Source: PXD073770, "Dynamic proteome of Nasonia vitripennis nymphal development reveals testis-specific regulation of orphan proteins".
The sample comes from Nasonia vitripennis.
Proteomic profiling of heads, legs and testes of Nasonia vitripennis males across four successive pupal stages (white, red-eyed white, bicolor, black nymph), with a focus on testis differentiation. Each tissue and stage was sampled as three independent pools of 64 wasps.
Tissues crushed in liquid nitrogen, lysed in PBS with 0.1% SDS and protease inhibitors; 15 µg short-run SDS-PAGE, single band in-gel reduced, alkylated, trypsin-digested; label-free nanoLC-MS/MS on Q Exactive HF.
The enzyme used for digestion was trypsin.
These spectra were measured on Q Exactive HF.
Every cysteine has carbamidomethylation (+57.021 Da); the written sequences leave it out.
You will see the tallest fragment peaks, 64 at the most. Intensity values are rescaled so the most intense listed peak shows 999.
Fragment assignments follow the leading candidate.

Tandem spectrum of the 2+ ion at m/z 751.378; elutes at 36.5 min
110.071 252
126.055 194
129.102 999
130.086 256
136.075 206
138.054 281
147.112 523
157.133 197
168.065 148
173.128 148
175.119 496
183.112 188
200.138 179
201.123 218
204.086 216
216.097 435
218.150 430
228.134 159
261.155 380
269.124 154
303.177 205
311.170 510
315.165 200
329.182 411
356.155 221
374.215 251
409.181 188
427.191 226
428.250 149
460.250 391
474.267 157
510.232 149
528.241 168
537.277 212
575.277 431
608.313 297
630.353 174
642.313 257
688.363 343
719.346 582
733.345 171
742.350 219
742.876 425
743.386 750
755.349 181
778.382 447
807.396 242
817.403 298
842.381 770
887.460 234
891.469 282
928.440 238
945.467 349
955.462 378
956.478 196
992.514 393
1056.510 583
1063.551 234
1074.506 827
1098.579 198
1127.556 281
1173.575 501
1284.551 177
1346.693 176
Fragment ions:
129.102  y1-18
130.086  y1-17
147.112  y1
173.128  a2
183.112  b2-18
201.123  b2
261.155  y2
311.170  b3-18
315.165  internal SQV
329.182  b3
428.250  b4
460.250  y4
575.277  y5
642.313  y11-18(2+)
688.363  y6
817.403  y7
928.440  y8-17
945.467  y8
1074.506  y9
1173.575  y10
ID: ISQVEQEIDAQNK
Confidence: near certain
Chemical formula: C62H104N18O25; Monoisotopic mass: 1500.7420 Da; Bond coverage: 10 of 12; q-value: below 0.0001; Measured neutral mass: 1500.741 Da
Probable co-eluting peptide: AGTGSATLSM(ox)AYAGAR/2 at m/z 750.86, with y1 175.119, y3 303.177, y4 374.215, y5 537.277, y6 608.313, y7 755.349, y8 842.381, y9 955.462, y10 1056.510, y11 1127.556